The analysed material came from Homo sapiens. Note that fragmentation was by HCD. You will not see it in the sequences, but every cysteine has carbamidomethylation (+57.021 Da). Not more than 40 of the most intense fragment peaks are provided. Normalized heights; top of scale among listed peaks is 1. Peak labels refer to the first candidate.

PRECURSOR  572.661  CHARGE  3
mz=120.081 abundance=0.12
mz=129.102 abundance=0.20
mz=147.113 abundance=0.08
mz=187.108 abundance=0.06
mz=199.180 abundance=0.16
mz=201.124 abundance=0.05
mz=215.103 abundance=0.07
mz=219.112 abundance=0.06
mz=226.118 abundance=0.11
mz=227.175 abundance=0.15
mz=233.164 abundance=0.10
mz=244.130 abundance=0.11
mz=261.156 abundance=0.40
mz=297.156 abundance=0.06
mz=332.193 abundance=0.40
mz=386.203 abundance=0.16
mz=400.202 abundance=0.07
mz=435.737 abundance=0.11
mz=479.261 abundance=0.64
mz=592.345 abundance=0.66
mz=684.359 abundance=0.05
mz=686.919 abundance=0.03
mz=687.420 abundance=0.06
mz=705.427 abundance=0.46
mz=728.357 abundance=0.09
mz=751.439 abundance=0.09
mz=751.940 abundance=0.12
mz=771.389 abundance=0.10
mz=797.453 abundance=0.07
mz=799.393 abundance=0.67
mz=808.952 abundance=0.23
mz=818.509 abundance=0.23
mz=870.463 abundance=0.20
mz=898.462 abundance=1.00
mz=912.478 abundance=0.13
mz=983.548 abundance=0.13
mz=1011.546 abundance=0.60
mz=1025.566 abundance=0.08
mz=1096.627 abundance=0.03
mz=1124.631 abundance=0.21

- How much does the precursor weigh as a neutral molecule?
  1714.961 Da [(m/z − 1.00728) × 3].

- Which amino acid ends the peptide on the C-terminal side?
  K, lysine.

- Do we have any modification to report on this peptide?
  No, none.

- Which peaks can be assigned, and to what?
  - 147.11: y1 +K
- 261.16: y2 +N
- 332.19: y3 +A
- 479.26: y4 +F
- 592.35: y5 +L
- 705.43: y6 +L
- 818.51: y7 +L
- 686.92: y12++
- 751.44: y13++ +E
- 808.95: y14++ +D
- 215.10: b2 +VD
- 728.36: b6
- 799.39: b7 +A
- 400.20: b7++
- 898.46: b8 +V
- 1011.55: b9 +L
- 1124.63: b10 +L
- 129.10: y1-H2O
- 244.13: y2-NH3
- 187.11: a2
- 870.46: a8
- 983.55: a9
- 199.18: LL-CO internal
- 219.11: FA internal
- 227.18: LL internal
- 120.08: F immonium
- 751.94: y13++ iso1

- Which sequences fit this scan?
  VDELRDAVLLLFANK, 0.99

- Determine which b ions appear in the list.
  b2, b6, b7, b8, b9 and b10.